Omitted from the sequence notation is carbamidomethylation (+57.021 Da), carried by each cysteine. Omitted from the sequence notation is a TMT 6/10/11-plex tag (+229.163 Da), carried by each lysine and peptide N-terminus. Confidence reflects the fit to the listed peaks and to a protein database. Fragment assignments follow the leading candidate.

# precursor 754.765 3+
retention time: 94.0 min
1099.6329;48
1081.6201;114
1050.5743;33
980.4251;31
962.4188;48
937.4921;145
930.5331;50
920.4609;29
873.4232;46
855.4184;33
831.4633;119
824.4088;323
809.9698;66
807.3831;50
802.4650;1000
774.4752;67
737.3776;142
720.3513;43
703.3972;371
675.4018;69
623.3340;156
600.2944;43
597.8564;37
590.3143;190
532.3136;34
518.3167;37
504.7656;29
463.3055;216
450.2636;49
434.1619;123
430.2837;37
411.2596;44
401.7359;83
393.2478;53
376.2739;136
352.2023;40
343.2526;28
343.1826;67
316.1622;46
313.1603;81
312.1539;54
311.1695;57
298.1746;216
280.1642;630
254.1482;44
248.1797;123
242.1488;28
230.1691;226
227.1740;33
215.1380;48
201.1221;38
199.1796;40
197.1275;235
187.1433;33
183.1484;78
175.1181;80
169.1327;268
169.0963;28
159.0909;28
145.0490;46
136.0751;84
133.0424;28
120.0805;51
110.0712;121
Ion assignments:
- 133.0424: immonium C(cam)
- 169.1327: int VP-CO
- 187.1433: int TL-CO
- 197.1275: int VP
- 199.1796: int LL-CO
- 201.1221: int VT
- 215.1380: int TL
- 227.1740: int LL
- 230.1691: cleaved tag
- 280.1642: int PVT-H2O
- 298.1746: int PVT
- 376.2739: y1
- 411.2596: int PVTL
- 430.2837: b2
- 463.3055: y2
- 590.3143: b3
- 623.3340: y3
- 675.4018: a4
- 703.3972: b4
- 720.3513: y4-NH3
- 737.3776: y4
- 774.4752: a5
- 802.4650: b5
- 807.3831: y5-NH3
- 824.4088: y5
- 920.4609: y6-NH3
- 937.4921: y6
- 1050.5743: y7
- 1081.6201: b8-H2O
- 1099.6329: b8
Peptide call: SLCLVPVTLLLSNCSK, 0.99
PTMs: only the fixed ones
Formula: C94[13C]8H178N22[15N]2O28S2
Theoretical neutral mass: 2261.2893 Da
Matched intensity: 72%
Bonds covered: 12 of 15
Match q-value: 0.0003
Species: Mus musculus
Measured neutral mass: 2261.273 Da

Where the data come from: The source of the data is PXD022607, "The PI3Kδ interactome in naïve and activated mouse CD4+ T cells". The sample was obtained from Mus musculus. Recorded for this sample: material: CD4+ T cell blasts; extract: streptavidin affinity purification; mixed: p110δ-AviTag vs control pull-down, unstimulated vs TCR-stimulated. The peptides come from proteins digested with trypsin. Spectra from Q Exactive Plus, fragmentation method HCD.